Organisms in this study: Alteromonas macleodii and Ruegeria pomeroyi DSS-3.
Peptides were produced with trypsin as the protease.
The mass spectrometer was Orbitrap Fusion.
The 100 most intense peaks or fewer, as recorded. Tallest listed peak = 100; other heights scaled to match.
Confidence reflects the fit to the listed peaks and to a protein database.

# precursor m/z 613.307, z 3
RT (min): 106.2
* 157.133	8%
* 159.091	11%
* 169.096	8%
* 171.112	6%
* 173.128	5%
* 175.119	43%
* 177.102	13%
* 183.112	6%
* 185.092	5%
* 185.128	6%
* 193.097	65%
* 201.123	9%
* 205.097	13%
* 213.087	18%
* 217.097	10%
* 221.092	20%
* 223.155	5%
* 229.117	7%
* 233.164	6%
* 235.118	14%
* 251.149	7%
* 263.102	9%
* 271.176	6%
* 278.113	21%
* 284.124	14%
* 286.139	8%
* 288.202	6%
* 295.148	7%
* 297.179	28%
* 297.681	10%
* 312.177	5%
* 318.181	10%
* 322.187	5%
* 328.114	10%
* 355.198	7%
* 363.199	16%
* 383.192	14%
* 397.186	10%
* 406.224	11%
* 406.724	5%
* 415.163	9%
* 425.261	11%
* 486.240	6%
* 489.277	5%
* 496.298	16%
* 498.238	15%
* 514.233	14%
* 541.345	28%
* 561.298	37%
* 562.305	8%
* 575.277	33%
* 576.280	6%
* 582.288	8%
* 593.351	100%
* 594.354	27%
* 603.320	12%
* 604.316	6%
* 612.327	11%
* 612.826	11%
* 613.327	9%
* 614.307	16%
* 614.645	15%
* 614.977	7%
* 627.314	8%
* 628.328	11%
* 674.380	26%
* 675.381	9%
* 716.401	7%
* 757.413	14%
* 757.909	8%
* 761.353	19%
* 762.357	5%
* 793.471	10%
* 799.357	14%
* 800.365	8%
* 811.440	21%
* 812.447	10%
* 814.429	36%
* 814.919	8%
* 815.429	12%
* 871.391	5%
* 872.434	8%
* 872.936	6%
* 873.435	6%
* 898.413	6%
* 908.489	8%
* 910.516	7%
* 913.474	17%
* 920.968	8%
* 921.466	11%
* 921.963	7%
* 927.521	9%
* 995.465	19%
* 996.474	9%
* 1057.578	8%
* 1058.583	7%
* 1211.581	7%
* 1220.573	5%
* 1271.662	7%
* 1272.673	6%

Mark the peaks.
y1 = 175.119; internal-PDA = 284.124; internal-DAV = 286.139; y2-NH3 = 295.148; y5^2 = 297.179; y5^2 isotope = 297.681; y2 = 312.177; internal-ALH = 322.187; internal-PDAV = 383.192; b4 = 415.163; y3 = 425.261; a5 = 486.240; y4 = 496.298; b5 = 514.233; y5 = 593.351; y5 isotope = 594.354; b6 = 627.314; y7 = 793.471; b8 = 799.357; b8 isotope = 800.365; y8 = 908.489; y11 = 1211.581

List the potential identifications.
MPDAVIGDMDSLPALHR (very likely)
Probable co-eluting peptide: GYGFIAPDDGGKDVFVHISAVER (4+), giving b2 = 221.092; b3 = 278.113; y5 = 561.298; y6 = 674.380; y7 = 811.440; y9 = 1057.578